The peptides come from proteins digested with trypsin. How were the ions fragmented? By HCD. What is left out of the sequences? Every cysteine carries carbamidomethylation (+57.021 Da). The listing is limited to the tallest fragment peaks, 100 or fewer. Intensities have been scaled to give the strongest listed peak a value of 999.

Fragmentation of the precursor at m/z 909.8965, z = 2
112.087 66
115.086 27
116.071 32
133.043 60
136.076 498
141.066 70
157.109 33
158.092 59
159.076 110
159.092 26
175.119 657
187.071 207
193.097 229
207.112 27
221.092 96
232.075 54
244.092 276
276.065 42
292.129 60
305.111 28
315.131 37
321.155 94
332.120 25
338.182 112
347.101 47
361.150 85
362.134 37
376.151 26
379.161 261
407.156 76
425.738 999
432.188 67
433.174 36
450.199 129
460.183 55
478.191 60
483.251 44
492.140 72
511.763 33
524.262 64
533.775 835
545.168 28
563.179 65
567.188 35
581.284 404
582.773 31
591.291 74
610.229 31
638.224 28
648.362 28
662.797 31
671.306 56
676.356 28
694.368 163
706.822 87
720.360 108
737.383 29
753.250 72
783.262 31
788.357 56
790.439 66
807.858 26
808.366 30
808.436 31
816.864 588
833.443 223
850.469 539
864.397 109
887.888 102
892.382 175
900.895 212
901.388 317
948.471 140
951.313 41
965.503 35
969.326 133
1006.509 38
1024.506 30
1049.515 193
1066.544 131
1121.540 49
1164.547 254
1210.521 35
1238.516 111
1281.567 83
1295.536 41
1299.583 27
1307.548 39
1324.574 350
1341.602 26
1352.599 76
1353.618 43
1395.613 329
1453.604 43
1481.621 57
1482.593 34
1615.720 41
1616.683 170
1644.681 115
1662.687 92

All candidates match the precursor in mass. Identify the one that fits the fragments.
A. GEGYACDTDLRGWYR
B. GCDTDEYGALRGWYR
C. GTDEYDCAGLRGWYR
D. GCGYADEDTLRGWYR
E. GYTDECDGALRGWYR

Answer: A

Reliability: 0.99
Assigned peaks: 175.119 y1, 338.182 y2, 524.262 y3, 581.284 y4, 737.383 y5, 850.469 y6, 965.503 y7, 483.251 y7++, 1066.544 y8, 533.775 y8++, 591.291 y9++, 1341.602 y10, 671.306 y10++, 706.822 y11++, 788.357 y12++, 816.864 y13++, 187.071 b2, 244.092 b3, 407.156 b4, 478.191 b5, 638.224 b6, 753.250 b7, 969.326 b9, 1238.516 b11, 1295.536 b12, 1481.621 b13, 1644.681 b14, 157.109 y1-H2O, 158.092 y1-NH3, 321.155 y2-NH3, 720.360 y5-NH3, 833.443 y6-NH3, 948.471 y7-NH3, 1049.515 y8-NH3, 1164.547 y9-NH3, 582.773 y9-NH3++, 1324.574 y10-NH3, 662.797 y10-NH3++, 1395.613 y11-NH3, 807.858 y13-H2O++, 460.183 b5-H2O, 951.313 b9-H2O, 159.076 a2, 379.161 a4, 450.199 a5, 610.229 a6, 1210.521 a11, 1616.683 a14, 900.895 p-H2O++, 901.388 p-NH3++, 193.097 GY-CO internal, 221.092 GY internal, 232.075 AC internal, 276.065 CD internal, 292.129 GYA internal, 347.101 ACD internal, 492.140 CDTD internal, 112.087 immonium R-NH3, 133.043 immonium C(cam), 136.076 immonium Y, 159.092 immonium W, 808.366 y13-H2O++ M+1